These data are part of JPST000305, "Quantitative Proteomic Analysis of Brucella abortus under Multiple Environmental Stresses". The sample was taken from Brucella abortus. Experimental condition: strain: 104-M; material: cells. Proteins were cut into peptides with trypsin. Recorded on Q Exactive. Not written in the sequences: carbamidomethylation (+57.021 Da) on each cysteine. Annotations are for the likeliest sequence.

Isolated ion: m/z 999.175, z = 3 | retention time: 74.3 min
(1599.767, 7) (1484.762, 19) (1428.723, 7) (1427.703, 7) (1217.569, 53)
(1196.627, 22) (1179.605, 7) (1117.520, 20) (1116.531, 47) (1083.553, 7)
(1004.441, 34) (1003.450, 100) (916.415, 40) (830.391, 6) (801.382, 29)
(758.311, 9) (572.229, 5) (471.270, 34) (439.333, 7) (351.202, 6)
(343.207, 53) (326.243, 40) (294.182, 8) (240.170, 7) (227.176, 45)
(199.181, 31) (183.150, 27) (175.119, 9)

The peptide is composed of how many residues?
Its length is 27 residues.

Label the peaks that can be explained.
mz,ion
175.12,y1 +R
343.21,y3 +PA
471.27,y4 +Q
801.38,y7 +NTD
916.42,y8 +D
1003.45,y9 +S
1116.53,y10 +L
1217.57,y11 +T
1427.70,y13 +PI
1484.76,y14 +G
1599.77,y15 +D
227.18,b2 +LI
326.24,b3 +V
439.33,b4 +L
1083.55,b9
1196.63,b10 +I
1179.61,b10-NH3
199.18,a2

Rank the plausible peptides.
1) LIVLWDDNNISIDGPITLSDNTDQPAR (high, 99%)

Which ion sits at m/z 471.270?
The ion at m/z 471.270 is y4, corresponding to the last 4 residues (QPAR), charge 1+.